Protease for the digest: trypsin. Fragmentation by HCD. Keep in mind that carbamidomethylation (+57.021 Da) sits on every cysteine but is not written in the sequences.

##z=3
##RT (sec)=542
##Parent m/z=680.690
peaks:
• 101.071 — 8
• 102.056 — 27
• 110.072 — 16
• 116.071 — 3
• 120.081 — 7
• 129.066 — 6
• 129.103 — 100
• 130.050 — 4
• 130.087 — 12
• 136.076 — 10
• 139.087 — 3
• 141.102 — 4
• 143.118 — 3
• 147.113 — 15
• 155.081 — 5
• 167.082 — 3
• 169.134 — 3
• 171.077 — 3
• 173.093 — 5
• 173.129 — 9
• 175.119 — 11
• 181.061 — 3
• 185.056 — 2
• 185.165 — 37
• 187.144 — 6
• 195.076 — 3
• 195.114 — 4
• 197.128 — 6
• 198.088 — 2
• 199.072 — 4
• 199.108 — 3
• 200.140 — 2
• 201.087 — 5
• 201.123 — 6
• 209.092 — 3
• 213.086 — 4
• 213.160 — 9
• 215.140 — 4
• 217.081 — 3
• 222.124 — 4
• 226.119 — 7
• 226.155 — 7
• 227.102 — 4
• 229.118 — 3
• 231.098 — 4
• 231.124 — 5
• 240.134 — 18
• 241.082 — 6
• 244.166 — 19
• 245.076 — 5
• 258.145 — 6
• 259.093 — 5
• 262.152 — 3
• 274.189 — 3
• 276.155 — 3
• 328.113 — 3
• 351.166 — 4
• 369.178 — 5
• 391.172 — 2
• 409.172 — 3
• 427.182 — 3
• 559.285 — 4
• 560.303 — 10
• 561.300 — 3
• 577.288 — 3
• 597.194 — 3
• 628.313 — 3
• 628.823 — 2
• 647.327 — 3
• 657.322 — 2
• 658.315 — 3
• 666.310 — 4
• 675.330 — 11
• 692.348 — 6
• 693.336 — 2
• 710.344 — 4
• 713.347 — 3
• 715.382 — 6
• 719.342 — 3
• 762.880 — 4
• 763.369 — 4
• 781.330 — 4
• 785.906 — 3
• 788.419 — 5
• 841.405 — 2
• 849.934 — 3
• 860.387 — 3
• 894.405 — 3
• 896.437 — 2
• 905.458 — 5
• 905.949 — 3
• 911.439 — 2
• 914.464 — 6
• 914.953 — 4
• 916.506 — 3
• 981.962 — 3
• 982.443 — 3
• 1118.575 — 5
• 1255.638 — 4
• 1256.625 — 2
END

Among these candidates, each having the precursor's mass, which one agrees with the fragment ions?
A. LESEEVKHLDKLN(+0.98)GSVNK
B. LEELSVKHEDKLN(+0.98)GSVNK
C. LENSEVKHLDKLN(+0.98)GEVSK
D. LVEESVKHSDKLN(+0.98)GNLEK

The peptide is LVEESVKHSDKLN(+0.98)GNLEK (D). Count of matched b and y ions: 1 for A, 1 for B, 1 for C and 12 for D.

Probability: 0.98
Ions assigned:
* 147.113 = y1
* 276.155 = y2
* 560.303 = y5
* 675.330 = y6
* 788.419 = y7
* 916.506 = y8
* 1118.575 = y10
* 1255.638 = y11
* 628.313 = y11++
* 849.934 = y15++
* 914.464 = y16++
* 213.160 = b2
* 129.103 = y1-H2O
* 130.087 = y1-NH3
* 258.145 = y2-H2O
* 657.322 = y6-H2O
* 658.315 = y6-NH3
* 905.949 = y16-NH3++
* 905.458 = b8-NH3
* 185.165 = a2
* 102.056 = Imm-E
* 110.072 = Imm-H